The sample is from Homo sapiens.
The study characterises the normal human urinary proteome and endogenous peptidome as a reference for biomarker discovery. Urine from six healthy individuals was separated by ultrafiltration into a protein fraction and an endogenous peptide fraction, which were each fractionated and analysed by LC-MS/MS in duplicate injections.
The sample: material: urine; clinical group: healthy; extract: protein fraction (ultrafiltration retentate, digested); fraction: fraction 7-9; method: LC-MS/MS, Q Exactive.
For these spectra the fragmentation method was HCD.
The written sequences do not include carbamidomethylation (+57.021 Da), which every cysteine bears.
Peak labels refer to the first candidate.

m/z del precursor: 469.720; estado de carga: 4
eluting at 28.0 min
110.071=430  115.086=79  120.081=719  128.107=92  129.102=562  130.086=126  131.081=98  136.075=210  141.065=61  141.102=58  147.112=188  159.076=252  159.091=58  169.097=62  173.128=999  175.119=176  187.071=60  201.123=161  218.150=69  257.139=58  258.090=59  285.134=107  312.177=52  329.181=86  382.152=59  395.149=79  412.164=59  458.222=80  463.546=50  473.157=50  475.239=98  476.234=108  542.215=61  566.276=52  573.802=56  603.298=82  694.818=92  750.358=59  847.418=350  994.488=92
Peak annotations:
y(1): 175.119
y(2): 312.177
y(3): 475.239
y(4): 603.298
y(6): 847.418
y(7): 994.488
y(8)^2: 566.276
y(10)^2: 694.818
y(10)^3: 463.546
b(2): 201.123
a(2): 173.128
int. TG-CO: 131.081
int. TG-H2O: 141.065
int. TG: 159.076
int. GE: 187.071
int. HF-CO: 257.139
int. PC: 258.090
int. HF: 285.134
int. PCH: 395.149
int. PCHF: 542.215
immonium H: 110.071
immonium F: 120.081
immonium Y: 136.075
Best match: TVTGEPCHFPFQYHR - 99%
Modifications: only the fixed ones
Calculated mass: 1874.8522 Da
Intensity explained: 70%
Bonds covered: 9 of 14
From protein: Coagulation factor XII (F12, P00748)
Organism: Homo sapiens
Residues whose order the peaks leave open: T1-V2, T3-E5, P6-C7, P10-F11